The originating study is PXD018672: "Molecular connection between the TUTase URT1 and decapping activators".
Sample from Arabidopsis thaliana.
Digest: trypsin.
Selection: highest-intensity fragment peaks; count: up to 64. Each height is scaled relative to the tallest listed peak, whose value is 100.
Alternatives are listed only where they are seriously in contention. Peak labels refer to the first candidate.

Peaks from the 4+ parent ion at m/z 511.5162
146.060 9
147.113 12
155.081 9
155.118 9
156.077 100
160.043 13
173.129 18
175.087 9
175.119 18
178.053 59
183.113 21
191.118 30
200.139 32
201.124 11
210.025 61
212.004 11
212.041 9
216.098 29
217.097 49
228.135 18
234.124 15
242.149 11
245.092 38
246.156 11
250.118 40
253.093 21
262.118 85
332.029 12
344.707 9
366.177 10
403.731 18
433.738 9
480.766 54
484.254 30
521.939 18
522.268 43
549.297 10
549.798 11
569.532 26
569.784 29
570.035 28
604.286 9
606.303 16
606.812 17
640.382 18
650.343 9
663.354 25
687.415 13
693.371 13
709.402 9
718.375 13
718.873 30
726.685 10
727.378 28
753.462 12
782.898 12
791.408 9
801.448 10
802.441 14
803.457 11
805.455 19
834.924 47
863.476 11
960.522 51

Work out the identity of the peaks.
* 155.081 = internal PG
* 156.077 = y1
* 173.129 = internal LS-CO
* 183.113 = internal LS-H2O
* 200.139 = internal NL-CO
* 201.124 = internal LS
* 216.098 = internal SQ
* 228.135 = internal NL
* 234.124 = a2
* 242.149 = internal QI
* 245.092 = b2-NH3
* 253.093 = internal DH
* 262.118 = b2
* 366.177 = internal IDH
* 403.731 = y8^2
* 480.766 = y10^2
* 484.254 = y5
* 549.297 = y11^2
* 549.798 = y11^2 iso1
* 606.812 = y12^2
* 663.354 = y13^2
* 709.402 = y7
* 718.375 = y14-H2O^2
* 718.873 = y14-NH3^2
* 727.378 = y14^2
* 782.898 = y15-NH3^2
* 791.408 = y15^2
* 834.924 = y16^2
* 863.476 = y9
* 960.522 = y10

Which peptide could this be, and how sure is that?
FNLSQQIDHPGPPKGASLH
Match confidence: almost certain, 99%
Could also be: nothing close

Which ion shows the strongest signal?
You are looking at y1 at m/z 156.077, which corresponds to the last residue (H), charge 1+.

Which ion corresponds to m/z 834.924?
That's y16^2 at m/z 834.924, in other words the last 16 residues (SQQIDHPGPPKGASLH), charge 2+.

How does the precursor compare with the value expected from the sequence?
Using the theoretical m/z of 511.5156, one obtains an error of +1.1 ppm.

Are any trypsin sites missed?
Count: 1. Location: after K14.